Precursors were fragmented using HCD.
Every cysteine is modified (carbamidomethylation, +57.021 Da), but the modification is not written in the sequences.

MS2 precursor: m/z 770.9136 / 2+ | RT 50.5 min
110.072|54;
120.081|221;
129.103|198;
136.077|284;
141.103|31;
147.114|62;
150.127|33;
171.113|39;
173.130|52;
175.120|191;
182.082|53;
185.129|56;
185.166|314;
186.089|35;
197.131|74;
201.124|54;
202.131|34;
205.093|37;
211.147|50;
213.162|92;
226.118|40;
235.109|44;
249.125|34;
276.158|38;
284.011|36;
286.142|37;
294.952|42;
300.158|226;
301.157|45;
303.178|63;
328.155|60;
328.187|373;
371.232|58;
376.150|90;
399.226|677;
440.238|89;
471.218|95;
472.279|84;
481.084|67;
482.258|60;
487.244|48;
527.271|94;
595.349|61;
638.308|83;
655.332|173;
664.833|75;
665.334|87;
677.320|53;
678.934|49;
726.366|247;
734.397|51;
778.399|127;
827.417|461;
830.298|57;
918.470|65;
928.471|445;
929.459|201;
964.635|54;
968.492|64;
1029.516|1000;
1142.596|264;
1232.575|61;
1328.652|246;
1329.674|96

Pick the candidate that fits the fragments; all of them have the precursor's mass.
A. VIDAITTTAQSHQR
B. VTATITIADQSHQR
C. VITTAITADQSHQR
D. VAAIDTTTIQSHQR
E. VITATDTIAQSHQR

The answer is VIDAITTTAQSHQR, option A.

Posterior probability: 0.99
Marked peaks:
175.120	y1
303.178	y2
440.238	y3
527.271	y4
655.332	y5
726.366	y6
827.417	y7
928.471	y8
1029.516	y9
1142.596	y10
1328.652	y12
664.833	y12^2
213.162	b2
328.187	b3
399.226	b4
638.308	y5-17
595.349	b6-18
185.166	a2
371.232	a4
185.129	internal-AI
300.158	internal-IDA
110.072	imm(H)
665.334	y12^2 M+1